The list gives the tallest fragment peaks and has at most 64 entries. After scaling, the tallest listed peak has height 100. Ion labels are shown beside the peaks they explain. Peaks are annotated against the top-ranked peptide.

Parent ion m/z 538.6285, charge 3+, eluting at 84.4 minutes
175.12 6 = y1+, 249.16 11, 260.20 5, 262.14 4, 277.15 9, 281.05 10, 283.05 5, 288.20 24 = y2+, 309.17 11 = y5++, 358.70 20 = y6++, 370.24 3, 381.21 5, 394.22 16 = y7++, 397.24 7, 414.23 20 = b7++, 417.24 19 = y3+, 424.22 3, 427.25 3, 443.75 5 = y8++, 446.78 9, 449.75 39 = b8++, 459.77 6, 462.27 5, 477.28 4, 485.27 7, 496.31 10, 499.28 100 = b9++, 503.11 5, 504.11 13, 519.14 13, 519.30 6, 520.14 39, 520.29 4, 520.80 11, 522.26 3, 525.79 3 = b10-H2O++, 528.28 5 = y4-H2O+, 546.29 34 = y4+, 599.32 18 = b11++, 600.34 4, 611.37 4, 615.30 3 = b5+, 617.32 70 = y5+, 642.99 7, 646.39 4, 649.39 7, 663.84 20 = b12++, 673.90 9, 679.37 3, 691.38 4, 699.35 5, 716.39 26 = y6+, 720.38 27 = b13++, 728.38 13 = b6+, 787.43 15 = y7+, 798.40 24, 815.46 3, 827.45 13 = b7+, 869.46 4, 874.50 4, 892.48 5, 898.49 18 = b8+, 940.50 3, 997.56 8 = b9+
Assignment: KN[+0.9840]LEEIVAVAEEIR
How sure: 90%
Modifications: deamidation on N2
Elemental formula: C70H120N18O25
Theoretical neutral mass: 1612.8672 Da
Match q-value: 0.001
Residues whose order the peaks leave open: K1-E5

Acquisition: Proteolysis: trypsin. Fragmentation was carried out by CID, with LTQ Orbitrap Velos as the instrument.